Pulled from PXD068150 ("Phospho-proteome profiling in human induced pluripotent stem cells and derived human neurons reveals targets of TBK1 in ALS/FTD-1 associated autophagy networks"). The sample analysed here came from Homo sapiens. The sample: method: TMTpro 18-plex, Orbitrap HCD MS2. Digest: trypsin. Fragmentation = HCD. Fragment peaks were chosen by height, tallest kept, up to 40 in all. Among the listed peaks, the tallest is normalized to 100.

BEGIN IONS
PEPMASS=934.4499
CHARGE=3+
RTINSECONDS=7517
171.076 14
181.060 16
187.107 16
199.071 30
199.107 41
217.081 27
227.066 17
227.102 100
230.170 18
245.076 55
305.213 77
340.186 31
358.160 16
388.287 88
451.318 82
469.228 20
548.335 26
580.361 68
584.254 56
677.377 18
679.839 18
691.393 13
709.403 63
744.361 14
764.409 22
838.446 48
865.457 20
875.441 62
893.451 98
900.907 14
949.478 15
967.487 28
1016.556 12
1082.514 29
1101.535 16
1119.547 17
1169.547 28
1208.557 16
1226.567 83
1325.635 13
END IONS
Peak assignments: 451.318 -> y1 +K[TMTpro]; 580.361 -> y2 +E; 709.403 -> y3 +E; 838.446 -> y4 +E; 967.487 -> y5 +E; 1082.514 -> y6 +D; 1169.547 -> y7 +S; 1226.567 -> y8 +G; 1325.635 -> y9 +V; 217.081 -> b2 +ES; 893.451 -> b5 +EDK[TMTpro]; 1119.547 -> b7 +PE; 691.393 -> y3-H2O; 949.478 -> y5-H2O; 1208.557 -> y8-H2O; 199.071 -> b2-H2O; 875.441 -> b5-H2O; 1101.535 -> b7-H2O; 865.457 -> a5; 199.107 -> PE-CO internal; 227.066 -> ED-H2O internal; 227.102 -> PE internal; 245.076 -> ED internal; 340.186 -> PEI internal; 358.160 -> IED internal; 469.228 -> PEIE internal; 548.335 -> DK[TMTpro] internal; 584.254 -> PEIED internal; 677.377 -> EDK[TMTpro] internal; 764.409 -> SEDK[TMTpro] internal; 305.213 -> tag ion
Peptide candidates:
1) ESEDK[TMTpro]PEIEDVGSDEEEEK[TMTpro] - 0.99
Modifications: a TMTpro tag on K5 and a TMTpro tag on K19 | Chemical formula: C104[13C]14H187N23[15N]4O50 | Precursor mass error: +0.3 ppm | Explained intensity: 85% | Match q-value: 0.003 | Protein: Heat shock protein HSP 90-alpha (HSP90AA1, P07900) | Measured neutral mass: 2800.328 Da | Order taken from the database: E1-S2, E3-K5, P6-E7, I8-D10